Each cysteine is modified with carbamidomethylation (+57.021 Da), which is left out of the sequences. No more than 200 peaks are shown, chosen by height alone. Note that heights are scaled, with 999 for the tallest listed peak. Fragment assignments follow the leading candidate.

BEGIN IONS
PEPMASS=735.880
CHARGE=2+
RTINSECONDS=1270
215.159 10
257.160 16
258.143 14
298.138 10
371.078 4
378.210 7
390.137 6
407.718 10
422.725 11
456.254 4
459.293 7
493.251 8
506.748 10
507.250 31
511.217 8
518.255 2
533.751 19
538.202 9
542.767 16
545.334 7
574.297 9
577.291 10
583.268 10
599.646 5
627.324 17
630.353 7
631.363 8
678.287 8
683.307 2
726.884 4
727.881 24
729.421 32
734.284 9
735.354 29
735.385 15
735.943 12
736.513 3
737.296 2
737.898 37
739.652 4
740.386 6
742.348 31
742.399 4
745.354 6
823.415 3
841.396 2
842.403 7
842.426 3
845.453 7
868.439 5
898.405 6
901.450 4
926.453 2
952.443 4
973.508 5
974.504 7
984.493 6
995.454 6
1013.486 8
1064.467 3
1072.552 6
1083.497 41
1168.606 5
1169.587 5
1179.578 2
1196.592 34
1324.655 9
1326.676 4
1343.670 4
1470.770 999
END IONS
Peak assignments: 1083.497 (b11); 1196.592 (b12); 729.421 (y7); 742.348 (b7); 533.751 (b11-NH3 2+); 627.324 (b6); 257.160 (y2-H2O); 258.143 (y2-NH3); 422.725 (y8 2+); 506.748 (b10 2+); 1324.655 (b13); 630.353 (y6); 459.293 (y4); 1072.552 (y10); 995.454 (b10-NH3); 1168.606 (a12); 973.508 (y9); 726.884 (precursor-H2O 2+); 823.415 (b8-H2O); 841.396 (b8); 1179.578 (b12-NH3)
Top hit: AGNRVEDVGNAIQK
Posterior probability: 0.90
Runners-up: none in contention
Modified residues: none
Molecular formula: C60H103N21O22
Calculated monoisotopic mass: 1469.7587 Da
Intensity explained: 17%
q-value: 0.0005
Protein match: Methionine aminopeptidase (map, A0A1M5FWJ4)
Species: Flavobacterium johnsoniae
Precursor neutral mass: 1469.745 Da
Residues the ladder does not order: A1-R4, G9-N10

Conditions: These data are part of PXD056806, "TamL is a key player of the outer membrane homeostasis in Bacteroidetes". In terms of species, the sample is from Flavobacterium johnsoniae. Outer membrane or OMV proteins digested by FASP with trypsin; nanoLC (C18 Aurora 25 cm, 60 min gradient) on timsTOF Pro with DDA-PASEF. Recorded for this sample: medium: CYE medium. enzyme=trypsin. The instrument was timsTOF Pro.